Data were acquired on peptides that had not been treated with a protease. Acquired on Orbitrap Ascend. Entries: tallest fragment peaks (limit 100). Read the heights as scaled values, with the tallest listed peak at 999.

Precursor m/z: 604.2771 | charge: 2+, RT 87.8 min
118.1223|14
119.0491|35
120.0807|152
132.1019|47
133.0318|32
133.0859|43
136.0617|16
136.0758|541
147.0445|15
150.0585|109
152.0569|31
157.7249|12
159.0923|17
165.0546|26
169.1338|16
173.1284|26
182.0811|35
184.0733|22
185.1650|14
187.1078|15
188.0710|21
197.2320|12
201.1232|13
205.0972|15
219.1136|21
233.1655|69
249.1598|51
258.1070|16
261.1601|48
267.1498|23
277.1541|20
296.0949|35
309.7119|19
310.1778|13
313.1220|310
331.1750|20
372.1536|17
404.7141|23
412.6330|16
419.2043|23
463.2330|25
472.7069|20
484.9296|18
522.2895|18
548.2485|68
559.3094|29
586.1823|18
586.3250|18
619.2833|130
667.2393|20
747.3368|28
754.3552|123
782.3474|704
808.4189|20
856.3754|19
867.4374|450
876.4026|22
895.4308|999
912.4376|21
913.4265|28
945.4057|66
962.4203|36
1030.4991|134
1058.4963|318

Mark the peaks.
imm F 120.0807, imm Y 136.0758, y1 150.0585, int(YI-CO) 249.1598, int(YI) 277.1541, y2 313.1220, b3 419.2043, b4 548.2485, b5 619.2833, a6 754.3552, b6 782.3474, a7 867.4374, b7 895.4308, a8 1030.4991, b8 1058.4963

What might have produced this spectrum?
RFDEAYIYM, 99%

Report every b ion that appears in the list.
b3, b4, b5, b6, b7 and b8.

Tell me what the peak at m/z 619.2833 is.
The ion b5 accounts for m/z 619.2833: the first 5 residues (RFDEA), charge 1+.

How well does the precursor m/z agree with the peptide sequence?
Using the theoretical m/z of 604.2762, one obtains an error of +1.4 ppm.